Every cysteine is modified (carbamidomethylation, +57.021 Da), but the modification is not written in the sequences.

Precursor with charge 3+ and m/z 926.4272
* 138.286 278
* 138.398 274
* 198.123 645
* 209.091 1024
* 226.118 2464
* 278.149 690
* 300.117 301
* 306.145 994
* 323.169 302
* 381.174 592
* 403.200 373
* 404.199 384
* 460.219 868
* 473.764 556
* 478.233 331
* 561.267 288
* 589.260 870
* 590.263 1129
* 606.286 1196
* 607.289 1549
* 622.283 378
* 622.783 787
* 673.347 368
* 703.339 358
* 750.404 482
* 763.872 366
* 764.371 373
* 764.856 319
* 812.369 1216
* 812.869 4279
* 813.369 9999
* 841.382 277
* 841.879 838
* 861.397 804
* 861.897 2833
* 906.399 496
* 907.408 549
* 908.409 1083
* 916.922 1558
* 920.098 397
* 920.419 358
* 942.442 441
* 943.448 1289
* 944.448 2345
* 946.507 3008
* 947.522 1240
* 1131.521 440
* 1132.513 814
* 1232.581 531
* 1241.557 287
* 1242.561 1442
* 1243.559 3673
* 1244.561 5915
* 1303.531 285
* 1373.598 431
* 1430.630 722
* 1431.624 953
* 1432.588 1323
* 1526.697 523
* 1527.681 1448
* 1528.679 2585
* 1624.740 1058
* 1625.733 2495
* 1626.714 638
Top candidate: DAQSLSEDRGEDEPSSQPVTSQTVSK - tentative, 60%
Fragment matches:
- 946.51: y9
- 1432.59: b13
- 473.76: y9^2+
- 750.40: y7
- 673.35: y13^2+
- 920.42: precursor-18^3+
- 1303.53: b12

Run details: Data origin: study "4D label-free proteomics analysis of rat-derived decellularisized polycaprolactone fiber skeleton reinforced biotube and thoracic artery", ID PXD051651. Source species: Rattus norvegicus. Sample details: material: decellularized polycaprolactone fiber reinforced biotube. Digest: trypsin. Tandem mass spectra were obtained on Orbitrap Fusion by means of HCD fragmentation.